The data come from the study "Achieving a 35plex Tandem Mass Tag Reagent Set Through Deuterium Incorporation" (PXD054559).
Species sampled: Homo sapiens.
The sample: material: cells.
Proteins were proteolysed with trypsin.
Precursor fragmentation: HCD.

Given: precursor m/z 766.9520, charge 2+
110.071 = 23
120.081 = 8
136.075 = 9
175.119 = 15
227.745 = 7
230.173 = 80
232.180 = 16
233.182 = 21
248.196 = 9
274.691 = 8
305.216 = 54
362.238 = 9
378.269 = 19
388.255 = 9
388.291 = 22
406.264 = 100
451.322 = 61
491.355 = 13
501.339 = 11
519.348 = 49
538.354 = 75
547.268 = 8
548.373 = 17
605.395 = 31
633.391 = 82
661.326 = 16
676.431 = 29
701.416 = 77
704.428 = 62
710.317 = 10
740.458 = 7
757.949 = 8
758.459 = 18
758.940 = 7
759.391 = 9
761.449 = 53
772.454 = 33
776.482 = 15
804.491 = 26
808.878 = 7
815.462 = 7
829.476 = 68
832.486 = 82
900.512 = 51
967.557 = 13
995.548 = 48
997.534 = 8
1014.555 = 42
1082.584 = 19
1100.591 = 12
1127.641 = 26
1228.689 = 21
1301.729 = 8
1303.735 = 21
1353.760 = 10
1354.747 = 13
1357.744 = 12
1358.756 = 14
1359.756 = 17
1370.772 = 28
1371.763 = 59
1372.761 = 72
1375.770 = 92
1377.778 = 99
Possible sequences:
* [TMTpro]-TLNAGAYSK[TMTpro] 99%
PTMs: a TMTpro tag on the N-terminus and a TMTpro tag on K9; Formula: C56[13C]14H115N13[15N]4O20; Explained intensity: 59%; Backbone bonds with an ion: 8 of 8; Protein: Palmitoyl-protein thioesterase 1 (PPT1, P50897); Measured neutral mass: 1531.889 Da; Stretches of unproven order: none
Explained peaks: Y immonium 136.075, intact tag 305.216, a1 378.269, b1 406.264, y1 451.322, a2 491.355, b2-H2O 501.339, b2 519.348, y2 538.354, a3 605.395, b3 633.391, a4 676.431, y3 701.416, b4 704.428, p-H2O²⁺ 757.949, b5 761.449, y4 772.454, a6 804.491, b6-NH3 815.462, y5 829.476, b6 832.486, y6 900.512, a7 967.557, b7 995.548, y7-NH3 997.534, y7 1014.555, b8 1082.584, y8 1127.641